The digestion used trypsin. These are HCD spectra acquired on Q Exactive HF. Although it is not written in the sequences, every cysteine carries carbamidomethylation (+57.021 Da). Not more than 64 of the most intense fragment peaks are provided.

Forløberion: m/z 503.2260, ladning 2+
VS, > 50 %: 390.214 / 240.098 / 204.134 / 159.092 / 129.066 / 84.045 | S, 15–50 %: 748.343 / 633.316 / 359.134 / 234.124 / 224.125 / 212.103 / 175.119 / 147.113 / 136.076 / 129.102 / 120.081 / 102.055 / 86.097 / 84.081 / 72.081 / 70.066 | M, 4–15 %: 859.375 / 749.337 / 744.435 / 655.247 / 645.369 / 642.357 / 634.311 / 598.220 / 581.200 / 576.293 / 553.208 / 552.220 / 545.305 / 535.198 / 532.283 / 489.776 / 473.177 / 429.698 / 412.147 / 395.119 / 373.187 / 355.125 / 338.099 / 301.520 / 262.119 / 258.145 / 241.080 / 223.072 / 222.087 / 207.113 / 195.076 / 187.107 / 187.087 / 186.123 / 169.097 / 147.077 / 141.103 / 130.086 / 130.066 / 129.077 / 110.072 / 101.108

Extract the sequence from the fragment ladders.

Precursor m/z 503.2260, charge 2+, neutral mass 1004.437 Da.

The y series goes from the C-terminus, and its starting value is water plus a proton (19.018):
y1 147.113: +128.095 = K
y2 204.134: +57.021 = G
y3 390.214: +186.080 = W
y4 576.293: +186.079 = W
y5 633.316: +57.023 = G
y6 748.343: +115.027 = D
The last y ion falls 257.10 short of MH+, which corresponds to a gap (could be A + W, or C(+57.02) + P, or E + Q, in either order)

Reading, N- to C-terminus: <257.10>DGWWGK (unresolved stretches are given as masses).

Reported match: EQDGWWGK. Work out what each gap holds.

257.10 Da is EQ, whose residues add up to 257.101.
Calculated mass 1004.435 Da; observed 1004.437 Da.

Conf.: 99%
Peak annotations: 84.045 imm(E-H2O), 84.081 imm(K-NH3), 101.108 imm(K), 102.055 a1, 129.102 y1-H2O, 130.086 y1-NH3, 147.113 y1, 159.092 imm(W), 186.123 y2-H2O, 187.107 y2-NH3, 204.134 y2, 240.098 b2-H2O, 241.080 b2-NH3, 355.125 b3-H2O, 359.134 internal-DGW, 373.187 y3-NH3, 390.214 y3, 412.147 b4-H2O, 429.698 y7-H2O(2+), 576.293 y4, 598.220 b5-H2O, 633.316 y5, 748.343 y6, 859.375 y7-NH3